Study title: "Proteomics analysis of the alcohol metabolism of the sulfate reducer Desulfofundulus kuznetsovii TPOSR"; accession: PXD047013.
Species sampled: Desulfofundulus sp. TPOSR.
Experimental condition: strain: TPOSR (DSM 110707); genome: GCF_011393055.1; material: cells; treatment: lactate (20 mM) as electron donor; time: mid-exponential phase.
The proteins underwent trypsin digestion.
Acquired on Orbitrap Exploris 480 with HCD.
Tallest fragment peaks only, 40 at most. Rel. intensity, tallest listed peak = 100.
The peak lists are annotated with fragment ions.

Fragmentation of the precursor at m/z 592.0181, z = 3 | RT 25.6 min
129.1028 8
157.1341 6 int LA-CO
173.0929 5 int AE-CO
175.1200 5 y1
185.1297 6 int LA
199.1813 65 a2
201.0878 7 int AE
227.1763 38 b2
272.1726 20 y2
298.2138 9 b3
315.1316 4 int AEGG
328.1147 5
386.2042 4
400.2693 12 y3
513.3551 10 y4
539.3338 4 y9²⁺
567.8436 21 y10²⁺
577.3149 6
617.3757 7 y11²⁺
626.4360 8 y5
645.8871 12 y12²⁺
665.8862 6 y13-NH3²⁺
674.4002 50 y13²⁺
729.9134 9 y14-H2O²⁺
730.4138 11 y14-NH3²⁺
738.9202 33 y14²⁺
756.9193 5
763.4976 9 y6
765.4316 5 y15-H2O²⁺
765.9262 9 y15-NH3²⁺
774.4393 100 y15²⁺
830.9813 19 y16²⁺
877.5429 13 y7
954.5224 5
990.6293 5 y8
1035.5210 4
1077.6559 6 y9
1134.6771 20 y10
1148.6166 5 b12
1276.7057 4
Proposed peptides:
  ILAEGGVGSINHLLKPR, probability 99%
Mods: none; Molecular formula: C79H136N24O22; Calculated mass: 1773.0261 Da; Share of listed intensity explained: 93%; Bond coverage: 16 of 16; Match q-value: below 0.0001; Precursor neutral mass: 1773.032 Da; Residues the ladder does not order: none